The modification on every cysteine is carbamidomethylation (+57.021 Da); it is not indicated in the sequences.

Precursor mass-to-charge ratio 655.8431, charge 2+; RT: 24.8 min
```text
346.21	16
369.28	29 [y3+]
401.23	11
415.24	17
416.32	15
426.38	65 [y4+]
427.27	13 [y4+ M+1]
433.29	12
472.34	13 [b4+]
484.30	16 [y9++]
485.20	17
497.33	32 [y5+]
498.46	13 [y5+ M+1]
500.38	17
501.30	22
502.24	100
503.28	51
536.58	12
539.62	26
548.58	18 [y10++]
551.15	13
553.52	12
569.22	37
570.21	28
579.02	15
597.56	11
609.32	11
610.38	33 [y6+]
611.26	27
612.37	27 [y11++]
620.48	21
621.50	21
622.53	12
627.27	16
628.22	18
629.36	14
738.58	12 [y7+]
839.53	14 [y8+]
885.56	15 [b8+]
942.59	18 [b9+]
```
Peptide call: SQQQTQLAGPPR (99%)
Chemical formula: C54H91N19O19
Theoretical neutral mass: 1309.6739 Da
Matched intensity: 36%
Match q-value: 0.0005
Protein's organism: Trypanosoma cruzi
Precursor neutral mass: 1309.672 Da
Residues the ladder does not order: P10-R12

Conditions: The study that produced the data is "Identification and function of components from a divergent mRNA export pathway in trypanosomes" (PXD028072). Sample: Trypanosoma cruzi Dm28c. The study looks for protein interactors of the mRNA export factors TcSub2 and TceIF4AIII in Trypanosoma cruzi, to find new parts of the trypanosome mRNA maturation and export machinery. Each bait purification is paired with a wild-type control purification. The sample was digested using trypsin. Data acquired on LTQ Orbitrap XL ETD. Fragment masses are of low resolution, good to about 0.5 m/z.